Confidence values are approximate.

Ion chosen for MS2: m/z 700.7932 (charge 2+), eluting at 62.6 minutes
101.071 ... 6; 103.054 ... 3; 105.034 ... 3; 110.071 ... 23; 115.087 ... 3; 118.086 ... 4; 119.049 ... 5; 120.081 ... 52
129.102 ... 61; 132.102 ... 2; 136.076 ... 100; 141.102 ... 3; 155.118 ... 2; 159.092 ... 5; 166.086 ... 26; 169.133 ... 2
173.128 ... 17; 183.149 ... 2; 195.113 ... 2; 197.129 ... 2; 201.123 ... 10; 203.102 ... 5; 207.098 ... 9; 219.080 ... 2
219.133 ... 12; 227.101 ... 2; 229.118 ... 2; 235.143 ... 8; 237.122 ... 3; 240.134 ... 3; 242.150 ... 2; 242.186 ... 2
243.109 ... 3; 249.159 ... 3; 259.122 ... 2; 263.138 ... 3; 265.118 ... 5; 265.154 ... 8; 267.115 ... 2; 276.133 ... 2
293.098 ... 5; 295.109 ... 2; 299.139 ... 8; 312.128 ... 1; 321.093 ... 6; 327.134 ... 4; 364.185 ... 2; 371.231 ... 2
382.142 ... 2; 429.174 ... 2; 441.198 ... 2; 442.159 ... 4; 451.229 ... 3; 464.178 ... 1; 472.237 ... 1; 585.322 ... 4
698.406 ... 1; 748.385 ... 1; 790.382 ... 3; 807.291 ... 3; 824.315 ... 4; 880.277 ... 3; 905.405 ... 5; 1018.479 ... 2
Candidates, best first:
* YYDANQSMYVF [0.90]
Monoisotopic mass: 1399.5755 Da | Share of listed intensity explained: 49% | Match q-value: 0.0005 | Source protein: F-box only protein 42 (FBXO42, Q6P3S6) | Taxon: Homo sapiens | Precursor neutral mass: 1399.572 Da | Stretches of unproven order: A4-Y9
Ions assigned: 101.071 imm Q, 120.081 imm F, 136.076 imm Y, 166.086 y1, 219.080 int(SM), 235.143 int(YV-CO), 243.109 int(NQ), 263.138 int(YV), 265.154 y2, 267.115 int(MY-CO), 295.109 int(MY), 299.139 a2, 327.134 b2, 382.142 int(SMY), 429.174 int(DANQ), 442.159 b3, 464.178 int(YDAN), 824.315 b7-H2O

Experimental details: Origin (species): Homo sapiens. No protease was used to prepare these peptides. Instrument of acquisition: Q Exactive.